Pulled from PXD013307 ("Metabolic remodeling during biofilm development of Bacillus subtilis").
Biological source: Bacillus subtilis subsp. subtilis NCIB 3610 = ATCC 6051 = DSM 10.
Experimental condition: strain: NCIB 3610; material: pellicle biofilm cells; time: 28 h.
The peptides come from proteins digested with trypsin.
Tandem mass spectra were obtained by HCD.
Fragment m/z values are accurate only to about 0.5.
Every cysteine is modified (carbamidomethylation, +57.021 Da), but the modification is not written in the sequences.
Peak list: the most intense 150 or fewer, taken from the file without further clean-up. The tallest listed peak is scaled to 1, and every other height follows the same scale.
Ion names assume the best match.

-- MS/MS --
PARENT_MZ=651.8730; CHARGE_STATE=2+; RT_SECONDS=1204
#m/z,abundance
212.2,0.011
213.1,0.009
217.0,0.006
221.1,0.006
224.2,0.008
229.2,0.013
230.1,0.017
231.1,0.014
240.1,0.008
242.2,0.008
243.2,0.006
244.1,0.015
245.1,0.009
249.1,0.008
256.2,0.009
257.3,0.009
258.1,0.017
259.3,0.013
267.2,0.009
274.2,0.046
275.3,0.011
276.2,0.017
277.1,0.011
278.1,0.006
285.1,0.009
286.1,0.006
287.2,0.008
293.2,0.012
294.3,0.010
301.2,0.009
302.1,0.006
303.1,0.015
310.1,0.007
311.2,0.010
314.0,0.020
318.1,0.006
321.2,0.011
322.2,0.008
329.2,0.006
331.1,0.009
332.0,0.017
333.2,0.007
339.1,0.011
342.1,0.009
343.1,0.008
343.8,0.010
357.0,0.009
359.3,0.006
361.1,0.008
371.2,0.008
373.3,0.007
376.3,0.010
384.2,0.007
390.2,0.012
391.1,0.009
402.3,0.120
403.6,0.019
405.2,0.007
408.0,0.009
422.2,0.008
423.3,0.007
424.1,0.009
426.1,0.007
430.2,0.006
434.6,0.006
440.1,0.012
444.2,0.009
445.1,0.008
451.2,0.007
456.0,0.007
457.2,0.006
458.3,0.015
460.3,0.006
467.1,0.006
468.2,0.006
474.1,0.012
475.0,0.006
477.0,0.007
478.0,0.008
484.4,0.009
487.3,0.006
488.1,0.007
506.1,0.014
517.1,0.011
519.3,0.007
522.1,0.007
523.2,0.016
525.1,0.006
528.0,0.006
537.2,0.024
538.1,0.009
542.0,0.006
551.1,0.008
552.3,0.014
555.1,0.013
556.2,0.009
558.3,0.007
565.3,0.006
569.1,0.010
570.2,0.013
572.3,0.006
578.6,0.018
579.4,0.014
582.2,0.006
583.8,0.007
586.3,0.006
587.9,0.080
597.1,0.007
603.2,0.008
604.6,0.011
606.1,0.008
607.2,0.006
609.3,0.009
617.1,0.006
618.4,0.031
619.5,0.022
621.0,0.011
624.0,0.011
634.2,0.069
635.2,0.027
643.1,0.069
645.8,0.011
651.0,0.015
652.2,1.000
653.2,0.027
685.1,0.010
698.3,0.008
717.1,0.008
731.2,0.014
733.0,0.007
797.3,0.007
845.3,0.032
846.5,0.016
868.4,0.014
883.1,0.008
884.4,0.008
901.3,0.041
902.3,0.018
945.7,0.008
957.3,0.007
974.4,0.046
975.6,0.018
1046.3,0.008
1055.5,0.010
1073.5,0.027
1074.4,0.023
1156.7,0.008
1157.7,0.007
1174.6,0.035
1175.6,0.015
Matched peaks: 303.1 is y2 +RK, 402.3 is y3 +V, 517.1 is y4 +D, 618.4 is y5 +T, 731.2 is y6 +I, 845.3 is y7 +N, 974.4 is y8 +E, 1073.5 is y9 +V, 537.2 is y9^2, 1174.6 is y10 +T, 587.9 is y10^2, 230.1 is b2 +KT, 329.2 is b3 +V, 458.3 is b4 +E, 572.3 is b5 +N, 685.1 is b6 +I, 901.3 is b8 +TD, 384.2 is y3-H2O, 1055.5 is y9-H2O, 311.2 is b3-H2O, 440.1 is b4-H2O, 555.1 is b5-NH3, 884.4 is b8-NH3, 301.2 is a3, 430.2 is a4, 643.1 is p-H2O^2, 846.5 is y7 M+1, 902.3 is b8 M+1, 975.6 is y8 M+1, 1175.6 is y10 M+1
Top candidate: KTVENITDVRK 0.99
Elemental formula: C55H99N17O19
Calculated monoisotopic mass: 1301.7303 Da
Precursor error: +0.9 ppm
Cleavages seen: 9 of 10
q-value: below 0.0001